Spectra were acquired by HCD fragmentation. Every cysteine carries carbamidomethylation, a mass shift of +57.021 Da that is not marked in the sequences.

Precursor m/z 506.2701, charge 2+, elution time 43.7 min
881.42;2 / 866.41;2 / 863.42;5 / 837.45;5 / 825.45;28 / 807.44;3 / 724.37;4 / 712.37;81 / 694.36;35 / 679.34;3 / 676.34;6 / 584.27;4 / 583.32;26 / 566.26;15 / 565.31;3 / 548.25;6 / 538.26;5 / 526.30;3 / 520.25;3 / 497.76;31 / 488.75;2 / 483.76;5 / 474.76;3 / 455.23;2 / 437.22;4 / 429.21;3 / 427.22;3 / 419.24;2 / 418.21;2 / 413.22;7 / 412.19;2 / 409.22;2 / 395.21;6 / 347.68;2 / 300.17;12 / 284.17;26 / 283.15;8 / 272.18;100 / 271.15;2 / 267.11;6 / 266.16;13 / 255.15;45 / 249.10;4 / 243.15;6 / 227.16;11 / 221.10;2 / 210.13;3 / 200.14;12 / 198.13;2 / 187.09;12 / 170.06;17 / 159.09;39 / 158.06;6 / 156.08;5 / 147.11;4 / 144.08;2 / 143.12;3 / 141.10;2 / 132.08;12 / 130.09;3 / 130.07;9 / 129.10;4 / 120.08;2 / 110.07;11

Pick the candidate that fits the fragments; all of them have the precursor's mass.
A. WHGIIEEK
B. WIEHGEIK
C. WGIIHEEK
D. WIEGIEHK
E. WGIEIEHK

Answer: D, WIEGIEHK. Matched b and y ions: 2 for A, 6 for B, 2 for C, 8 for D and 5 for E.

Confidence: confident
Assigned peaks: 110.07 Imm-H; 129.10 y1-H2O; 130.09 y1-NH3; 147.11 y1; 159.09 Imm-W; 249.10 int EH-H2O; 266.16 y2-H2O; 267.11 int EH; 272.18 a2; 284.17 y2; 300.17 b2; 347.68 y6-H2O++; 395.21 y3-H2O; 413.22 y3; 437.22 int GIEH; 497.76 precursor-NH3++; 526.30 y4; 565.31 y5-H2O; 583.32 y5; 694.36 y6-H2O; 712.37 y6; 807.44 y7-H2O; 825.45 y7